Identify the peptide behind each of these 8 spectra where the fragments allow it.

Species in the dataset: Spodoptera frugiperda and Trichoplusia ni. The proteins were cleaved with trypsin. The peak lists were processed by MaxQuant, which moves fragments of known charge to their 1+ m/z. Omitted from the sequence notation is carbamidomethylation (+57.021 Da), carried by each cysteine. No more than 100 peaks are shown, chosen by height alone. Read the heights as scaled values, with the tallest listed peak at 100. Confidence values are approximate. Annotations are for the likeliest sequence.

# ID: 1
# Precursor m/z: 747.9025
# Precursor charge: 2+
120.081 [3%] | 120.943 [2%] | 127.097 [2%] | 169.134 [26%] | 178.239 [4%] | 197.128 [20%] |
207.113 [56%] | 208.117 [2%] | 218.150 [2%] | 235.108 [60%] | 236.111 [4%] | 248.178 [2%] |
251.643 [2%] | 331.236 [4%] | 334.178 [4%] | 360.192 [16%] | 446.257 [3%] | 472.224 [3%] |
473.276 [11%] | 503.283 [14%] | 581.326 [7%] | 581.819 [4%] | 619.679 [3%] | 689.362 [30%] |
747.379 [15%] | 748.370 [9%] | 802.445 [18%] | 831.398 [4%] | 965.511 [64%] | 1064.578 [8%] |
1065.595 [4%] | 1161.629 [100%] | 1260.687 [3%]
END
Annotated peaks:
- 218.15: y2
- 331.24: y3
- 446.26: y4
- 503.28: y5
- 689.36: y6
- 802.45: y7
- 965.51: y8
- 1064.58: y9
- 1161.63: y10
- 235.11: b2
- 334.18: b3
- 207.11: a2
- 169.13: internal VP-28
- 197.13: internal VP
- 360.19: internal PVY
- 473.28: internal PVYI
- 120.08: Imm-F
- 208.12: a2 isotope
- 236.11: b2 isotope
Candidates:
- SFVPVYIWGDLAK, high, 99%
PTMs: none | Monoisotopic mass: 1493.7919 Da | Cleavages seen: 10 of 12 | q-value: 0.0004 | Termini: one end was not made by the enzyme | Residues whose order the peaks leave open: S1-F2, A12-K13

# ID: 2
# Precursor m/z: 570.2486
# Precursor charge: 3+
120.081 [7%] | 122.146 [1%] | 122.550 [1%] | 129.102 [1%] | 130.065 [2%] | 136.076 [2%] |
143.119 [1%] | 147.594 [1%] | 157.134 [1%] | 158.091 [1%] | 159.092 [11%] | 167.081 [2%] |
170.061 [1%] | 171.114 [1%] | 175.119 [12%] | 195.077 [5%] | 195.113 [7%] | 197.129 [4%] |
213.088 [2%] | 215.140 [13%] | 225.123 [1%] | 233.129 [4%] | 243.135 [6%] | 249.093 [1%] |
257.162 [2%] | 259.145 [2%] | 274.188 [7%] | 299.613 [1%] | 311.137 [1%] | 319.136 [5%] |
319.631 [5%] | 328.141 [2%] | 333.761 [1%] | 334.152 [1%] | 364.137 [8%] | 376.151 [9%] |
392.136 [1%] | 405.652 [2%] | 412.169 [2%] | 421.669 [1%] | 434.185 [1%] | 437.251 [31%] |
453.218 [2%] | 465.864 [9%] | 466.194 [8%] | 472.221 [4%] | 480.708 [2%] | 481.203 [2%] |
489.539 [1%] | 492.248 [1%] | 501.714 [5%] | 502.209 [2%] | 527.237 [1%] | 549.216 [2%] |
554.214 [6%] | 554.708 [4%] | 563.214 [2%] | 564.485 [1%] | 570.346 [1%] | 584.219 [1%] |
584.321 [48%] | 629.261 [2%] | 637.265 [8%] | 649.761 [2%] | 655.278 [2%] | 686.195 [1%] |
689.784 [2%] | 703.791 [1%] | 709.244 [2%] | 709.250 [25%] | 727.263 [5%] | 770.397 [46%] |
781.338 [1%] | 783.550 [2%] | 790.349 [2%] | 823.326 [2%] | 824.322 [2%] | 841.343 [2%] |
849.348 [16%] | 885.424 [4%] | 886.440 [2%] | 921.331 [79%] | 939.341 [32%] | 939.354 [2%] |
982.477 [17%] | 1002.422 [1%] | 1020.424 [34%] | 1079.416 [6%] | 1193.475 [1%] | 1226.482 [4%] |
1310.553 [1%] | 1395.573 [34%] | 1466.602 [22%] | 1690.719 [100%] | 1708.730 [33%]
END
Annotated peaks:
- 175.12: y1
- 274.19: y2
- 437.25: y3
- 584.32: y4
- 770.40: y5
- 885.42: y6
- 982.48: y7
- 649.76: y9^2+
- 1395.57: y10
- 465.86: y10^3+
- 1466.60: y11
- 489.54: y11^3+
- 790.35: y12^2+
- 527.24: y12^3+
- 243.14: b2
- 727.26: b6
- 824.32: b7
- 939.34: b8
- 158.09: y1-17
- 257.16: y2-17
- 689.78: y10-17^2+
- 781.34: y12-18^2+
- 225.12: b2-18
- 709.25: b6-18
- 921.33: b8-18
- 215.14: a2
- 1708.73: precursor
- 213.09: internal PD
- 311.14: internal FY
- 120.08: Imm-F
- 136.08: Imm-Y
- 159.09: Imm-W
Candidates:
- ELAPYDPDWFYVR, carrying a calcium ion in place of two protons (+37.947 Da) at an undetermined site, fairly high, 90%

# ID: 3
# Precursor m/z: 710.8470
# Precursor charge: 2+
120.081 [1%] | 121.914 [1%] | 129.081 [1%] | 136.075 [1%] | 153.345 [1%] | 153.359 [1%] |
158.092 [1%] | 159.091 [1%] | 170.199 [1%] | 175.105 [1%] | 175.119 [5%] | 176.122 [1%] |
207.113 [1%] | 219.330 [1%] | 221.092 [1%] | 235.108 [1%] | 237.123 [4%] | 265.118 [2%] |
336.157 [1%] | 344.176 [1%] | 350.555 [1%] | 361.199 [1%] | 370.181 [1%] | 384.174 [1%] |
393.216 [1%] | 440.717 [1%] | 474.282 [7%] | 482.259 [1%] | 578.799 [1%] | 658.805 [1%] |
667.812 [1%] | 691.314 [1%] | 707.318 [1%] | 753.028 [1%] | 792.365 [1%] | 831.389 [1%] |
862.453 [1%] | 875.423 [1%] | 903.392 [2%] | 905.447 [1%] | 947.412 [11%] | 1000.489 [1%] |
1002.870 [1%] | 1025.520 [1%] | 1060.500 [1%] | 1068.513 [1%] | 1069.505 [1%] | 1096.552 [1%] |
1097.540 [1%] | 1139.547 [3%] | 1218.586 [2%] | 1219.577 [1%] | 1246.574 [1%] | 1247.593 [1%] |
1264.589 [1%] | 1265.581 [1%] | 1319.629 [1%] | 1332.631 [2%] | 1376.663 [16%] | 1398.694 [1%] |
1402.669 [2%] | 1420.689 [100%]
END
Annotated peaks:
- 175.12: y1
- 361.20: y2
- 474.28: y3
- 578.80: y9^2+
- 1319.63: y10
- 265.12: b2
- 336.16: b3
- 947.41: b8
- 1060.50: b9
- 1246.57: b10
- 158.09: y1-17
- 344.18: y2-17
- 691.31: y5-17
- 792.37: y6-17
- 905.45: y7-17
- 1068.51: y8-17
- 1139.55: y9-17
- 237.12: a2
- 1218.59: a10
- 1420.69: precursor
- 136.08: Imm-Y
- 159.09: Imm-W
- 176.12: y1 isotope
Candidates:
- TYAYLTPDLWR and a sodium ion in place of a proton (+21.982 Da), position not fixed by the fragments, fairly high, 90%

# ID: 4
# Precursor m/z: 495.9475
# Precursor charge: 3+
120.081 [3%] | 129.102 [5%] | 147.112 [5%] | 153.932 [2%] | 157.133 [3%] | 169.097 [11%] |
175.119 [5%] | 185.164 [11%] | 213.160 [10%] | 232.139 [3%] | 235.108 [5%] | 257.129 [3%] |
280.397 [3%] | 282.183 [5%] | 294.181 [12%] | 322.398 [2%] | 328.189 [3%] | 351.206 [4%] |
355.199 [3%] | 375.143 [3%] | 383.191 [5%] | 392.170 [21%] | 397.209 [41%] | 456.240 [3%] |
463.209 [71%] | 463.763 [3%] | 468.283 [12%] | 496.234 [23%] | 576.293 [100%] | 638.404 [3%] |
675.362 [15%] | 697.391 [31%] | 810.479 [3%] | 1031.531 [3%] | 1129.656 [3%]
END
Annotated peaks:
- 175.12: y1
- 232.14: y2
- 392.17: y3
- 463.21: y4
- 576.29: y5
- 675.36: y6
- 1031.53: y10
- 213.16: b2
- 697.39: b7
- 810.48: b8
- 375.14: y3-17
- 185.16: a2
- 328.19: internal DLV
Candidates:
- VLLQGADLVLACGR isolated at M+1, high, 99%
PTMs: only the fixed ones | Monoisotopic mass: 1483.8181 Da | Cleavages seen: 9 of 13 | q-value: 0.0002 | Residues whose order the peaks leave open: V1-L2, L3-Q4, G5-D7

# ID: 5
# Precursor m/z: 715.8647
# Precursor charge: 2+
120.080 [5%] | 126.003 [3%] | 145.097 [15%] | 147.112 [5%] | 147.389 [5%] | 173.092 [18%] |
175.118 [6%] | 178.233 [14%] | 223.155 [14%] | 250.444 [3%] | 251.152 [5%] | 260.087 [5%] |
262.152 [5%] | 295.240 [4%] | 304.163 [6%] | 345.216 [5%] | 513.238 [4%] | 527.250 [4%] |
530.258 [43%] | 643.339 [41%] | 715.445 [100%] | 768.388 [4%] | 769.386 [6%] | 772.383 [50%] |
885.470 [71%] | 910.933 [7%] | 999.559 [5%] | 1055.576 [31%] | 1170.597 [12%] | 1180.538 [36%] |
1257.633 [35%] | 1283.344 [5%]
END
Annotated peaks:
- 175.12: y1
- 304.16: y2
- 530.26: y4
- 643.34: y5
- 772.38: y6
- 885.47: y7
- 1055.58: y9
- 1170.60: y10
- 1257.63: y11
- 173.09: b2
- 527.25: b6-18
- 145.10: a2
- 260.09: internal SDG
Candidates:
- TASDGLLELPEER isolated at M+1, high, 99%
PTMs: none | Monoisotopic mass: 1428.7096 Da | Cleavages seen: 9 of 12 | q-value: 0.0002 | Residues whose order the peaks leave open: T1-A2, G5-L6, P10-E11

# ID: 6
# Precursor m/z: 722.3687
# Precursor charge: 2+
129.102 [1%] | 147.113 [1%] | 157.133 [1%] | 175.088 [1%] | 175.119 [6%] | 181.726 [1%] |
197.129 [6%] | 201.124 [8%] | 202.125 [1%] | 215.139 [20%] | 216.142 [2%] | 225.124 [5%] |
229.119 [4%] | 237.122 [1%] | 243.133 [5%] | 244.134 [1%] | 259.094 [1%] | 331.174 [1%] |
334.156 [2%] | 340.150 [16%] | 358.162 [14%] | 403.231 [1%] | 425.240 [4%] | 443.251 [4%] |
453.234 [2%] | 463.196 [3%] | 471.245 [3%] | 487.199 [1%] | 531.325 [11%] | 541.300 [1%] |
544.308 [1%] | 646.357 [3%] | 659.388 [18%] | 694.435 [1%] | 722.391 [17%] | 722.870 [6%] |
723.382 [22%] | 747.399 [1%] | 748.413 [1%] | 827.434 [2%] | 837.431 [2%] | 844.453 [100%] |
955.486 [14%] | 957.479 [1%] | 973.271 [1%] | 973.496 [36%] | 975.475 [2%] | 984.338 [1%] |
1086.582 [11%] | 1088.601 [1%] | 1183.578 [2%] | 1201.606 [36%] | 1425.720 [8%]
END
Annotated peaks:
- 175.12: y1
- 403.23: y3
- 531.33: y4
- 646.36: y5
- 747.40: y6
- 844.45: y7
- 973.50: y8
- 1086.58: y9
- 1201.61: y10
- 243.13: b2
- 358.16: b3
- 471.25: b4
- 827.43: y7-17
- 955.49: y8-18
- 225.12: b2-18
- 340.15: b3-18
- 453.23: b4-18
- 215.14: a2
- 443.25: a4
- 201.12: internal ID-28
- 229.12: internal ID
- 541.30: internal PTDKV
- 202.13: internal ID-28 isotope
- 216.14: a2 isotope
- 244.13: b2 isotope
Candidates:
- EIDIEPTDKVER, high, 99%
PTMs: none | Monoisotopic mass: 1442.7253 Da | Cleavages seen: 9 of 11 | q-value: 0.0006 | Termini: one end was not made by the enzyme | Residues whose order the peaks leave open: E1-I2, V10-E11

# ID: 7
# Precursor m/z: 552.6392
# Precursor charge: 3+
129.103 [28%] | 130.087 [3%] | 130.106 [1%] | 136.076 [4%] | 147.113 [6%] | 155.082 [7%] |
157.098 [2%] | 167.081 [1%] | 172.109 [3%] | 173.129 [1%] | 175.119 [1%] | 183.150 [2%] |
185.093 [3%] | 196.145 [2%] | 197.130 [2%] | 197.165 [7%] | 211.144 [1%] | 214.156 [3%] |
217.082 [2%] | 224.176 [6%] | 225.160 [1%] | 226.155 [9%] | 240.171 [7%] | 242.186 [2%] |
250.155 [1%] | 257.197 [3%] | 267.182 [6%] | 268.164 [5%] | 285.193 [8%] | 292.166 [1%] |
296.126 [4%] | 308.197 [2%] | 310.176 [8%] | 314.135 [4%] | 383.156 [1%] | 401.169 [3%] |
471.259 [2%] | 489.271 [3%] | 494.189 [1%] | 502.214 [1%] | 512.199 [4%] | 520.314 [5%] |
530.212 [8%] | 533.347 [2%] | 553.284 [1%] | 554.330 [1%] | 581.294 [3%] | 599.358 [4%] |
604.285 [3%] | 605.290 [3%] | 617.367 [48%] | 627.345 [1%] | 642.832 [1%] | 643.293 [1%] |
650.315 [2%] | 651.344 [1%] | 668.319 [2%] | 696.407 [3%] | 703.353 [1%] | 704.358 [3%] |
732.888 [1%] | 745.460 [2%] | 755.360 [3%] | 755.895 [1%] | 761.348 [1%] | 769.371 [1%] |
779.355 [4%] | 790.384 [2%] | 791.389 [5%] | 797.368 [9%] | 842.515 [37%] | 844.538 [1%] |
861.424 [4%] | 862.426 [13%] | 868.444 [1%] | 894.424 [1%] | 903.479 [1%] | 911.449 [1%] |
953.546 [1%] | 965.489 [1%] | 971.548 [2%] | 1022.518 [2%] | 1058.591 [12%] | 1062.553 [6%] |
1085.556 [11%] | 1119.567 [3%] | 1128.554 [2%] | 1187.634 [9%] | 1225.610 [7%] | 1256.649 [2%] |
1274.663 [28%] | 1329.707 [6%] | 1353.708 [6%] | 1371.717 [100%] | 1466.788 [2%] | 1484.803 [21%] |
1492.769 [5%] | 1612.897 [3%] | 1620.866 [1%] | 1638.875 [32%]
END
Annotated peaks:
- 147.11: y1
- 310.18: y2
- 520.31: y4
- 617.37: y5
- 745.46: y6
- 842.52: y7
- 1058.59: y9
- 1187.63: y10
- 1274.66: y11
- 1371.72: y12
- 1484.80: y13
- 172.11: b1
- 285.19: b2
- 911.45: b8
- 129.10: y1-18
- 130.09: y1-17
- 292.17: y2-18
- 953.55: y8-18
- 1256.65: y11-18
- 1353.71: y12-18
- 1466.79: y13-18
- 267.18: b2-18
- 268.16: b2-17
- 581.29: b5-17
- 797.37: b7-17
- 894.42: b8-17
- 1022.52: b9-17
- 1119.57: b10-17
- 1329.71: b12-17
- 1492.77: b13-17
- 257.20: a2
- 157.10: internal PS-28
- 167.08: internal PS-18
- 183.15: internal LP-28
- 185.09: internal PS
- 211.14: internal LP
- 217.08: internal SE
- 226.16: internal PK
- 296.13: internal PSE-18
- 308.20: internal PPL
- 314.14: internal PSE
- 401.17: internal PSES
- 471.26: internal PPLY
- 530.21: internal PSESE
- 533.35: internal PKPPL
- 696.41: internal PKPPLY
- 136.08: Imm-Y
- 130.11: y1-18 isotope
Candidates:
- [+43.0058]-KLPSESEPKPPLYK, fairly high, 90%
PTMs: carbamylation on the N-terminus | Monoisotopic mass: 1654.8930 Da | Cleavages seen: 11 of 13 | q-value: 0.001 | Residues whose order the peaks leave open: S6-E7, P11-L12

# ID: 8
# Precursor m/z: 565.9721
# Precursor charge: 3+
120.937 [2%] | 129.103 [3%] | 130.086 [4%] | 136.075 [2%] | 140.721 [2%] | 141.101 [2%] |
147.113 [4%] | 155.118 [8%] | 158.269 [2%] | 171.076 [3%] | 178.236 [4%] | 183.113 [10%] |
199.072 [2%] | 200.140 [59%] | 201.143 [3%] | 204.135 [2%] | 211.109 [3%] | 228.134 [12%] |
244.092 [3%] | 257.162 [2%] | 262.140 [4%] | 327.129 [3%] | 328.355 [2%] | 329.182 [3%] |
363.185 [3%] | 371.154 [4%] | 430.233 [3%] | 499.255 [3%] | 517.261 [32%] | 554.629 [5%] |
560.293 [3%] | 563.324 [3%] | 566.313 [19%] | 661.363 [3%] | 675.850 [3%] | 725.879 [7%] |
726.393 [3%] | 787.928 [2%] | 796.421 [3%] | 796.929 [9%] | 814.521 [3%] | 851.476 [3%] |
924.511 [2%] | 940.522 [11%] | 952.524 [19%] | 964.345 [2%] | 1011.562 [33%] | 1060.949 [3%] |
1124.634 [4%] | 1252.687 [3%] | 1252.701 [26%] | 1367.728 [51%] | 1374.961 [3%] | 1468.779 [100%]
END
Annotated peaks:
- 147.11: y1
- 262.14: y2
- 363.19: y3
- 517.26: y5
- 940.52: y9
- 1011.56: y10
- 1124.63: y11
- 1252.70: y13
- 1367.73: y14
- 1468.78: y15
- 228.13: b2
- 329.18: b3
- 129.10: y1-18
- 130.09: y1-17
- 499.26: y5-18
- 675.85: y14-17^2+
- 211.11: b2-17
- 200.14: a2
- 560.29: precursor-17^3+
- 244.09: internal N[+0.9840]GA
- 371.15: internal PGTD
- 201.14: a2 isotope
Candidates:
- NLTN[+0.9840]GAIAGRPIPGTDK, low, 40%